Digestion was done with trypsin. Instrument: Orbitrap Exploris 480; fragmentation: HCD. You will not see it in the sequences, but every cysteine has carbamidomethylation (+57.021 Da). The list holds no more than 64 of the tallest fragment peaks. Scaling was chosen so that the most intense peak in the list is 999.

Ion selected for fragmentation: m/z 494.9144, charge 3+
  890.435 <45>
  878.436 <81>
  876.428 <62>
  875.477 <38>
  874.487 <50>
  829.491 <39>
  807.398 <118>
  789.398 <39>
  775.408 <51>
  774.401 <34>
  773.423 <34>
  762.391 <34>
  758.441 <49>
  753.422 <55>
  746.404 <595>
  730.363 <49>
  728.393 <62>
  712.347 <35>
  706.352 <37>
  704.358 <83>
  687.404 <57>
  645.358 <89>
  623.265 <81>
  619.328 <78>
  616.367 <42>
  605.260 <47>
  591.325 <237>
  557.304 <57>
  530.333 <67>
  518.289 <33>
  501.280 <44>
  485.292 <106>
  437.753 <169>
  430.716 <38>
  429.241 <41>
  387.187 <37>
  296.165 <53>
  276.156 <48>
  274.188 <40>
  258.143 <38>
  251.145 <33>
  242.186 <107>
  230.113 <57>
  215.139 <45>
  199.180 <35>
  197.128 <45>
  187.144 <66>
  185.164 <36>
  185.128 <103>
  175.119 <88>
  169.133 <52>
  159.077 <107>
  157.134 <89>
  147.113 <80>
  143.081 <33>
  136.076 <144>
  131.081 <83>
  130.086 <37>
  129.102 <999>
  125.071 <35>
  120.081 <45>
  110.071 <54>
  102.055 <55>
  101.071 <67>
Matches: {"KYDESLQTIEEK": "fairly confident, 90%"}
Mods: none; Formula: C64H103N15O25; Mass error: -2.4 ppm; Measured neutral mass: 1481.721 Da; Residues whose order the peaks leave open: K1-S5, L6-Q7, T8-E10
Peak annotations:
  890.435 <45> [?]
  878.436 <81> [?]
  876.428 <62> [?]
  875.477 <38> [?]
  874.487 <50> [?]
  829.491 <39> [?]
  807.398 <118> [?]
  789.398 <39> [?]
  775.408 <51> [?]
  774.401 <34> [?]
  773.423 <34> [?]
  762.391 <34> [?]
  758.441 <49> [?]
  753.422 <55> [?]
  746.404 <595> [?]
  730.363 <49> [y_6-NH3]
  728.393 <62> [?]
  712.347 <35> [?]
  706.352 <37> [?]
  704.358 <83> [?]
  687.404 <57> [?]
  645.358 <89> [?]
  623.265 <81> [b_5]
  619.328 <78> [y_5]
  616.367 <42> [?]
  605.260 <47> [b_5-H2O]
  591.325 <237> [?]
  557.304 <57> [?]
  530.333 <67> [?]
  518.289 <33> [?]
  501.280 <44> [?]
  485.292 <106> [?]
  437.753 <169> [?]
  430.716 <38> [?]
  429.241 <41> [?]
  387.187 <37> [y_3-H2O]
  296.165 <53> [?]
  276.156 <48> [y_2]
  274.188 <40> [?]
  258.143 <38> [y_2-H2O]
  251.145 <33> [?]
  242.186 <107> [?]
  230.113 <57> [?]
  215.139 <45> [?]
  199.180 <35> [?]
  197.128 <45> [?]
  187.144 <66> [?]
  185.164 <36> [?]
  185.128 <103> [?]
  175.119 <88> [?]
  169.133 <52> [?]
  159.077 <107> [?]
  157.134 <89> [?]
  147.113 <80> [y_1]
  143.081 <33> [?]
  136.076 <144> [imm. Y]
  131.081 <83> [?]
  130.086 <37> [y_1-NH3]
  129.102 <999> [y_1-H2O]
  125.071 <35> [?]
  120.081 <45> [?]
  110.071 <54> [?]
  102.055 <55> [imm. E]
  101.071 <67> [imm. Q]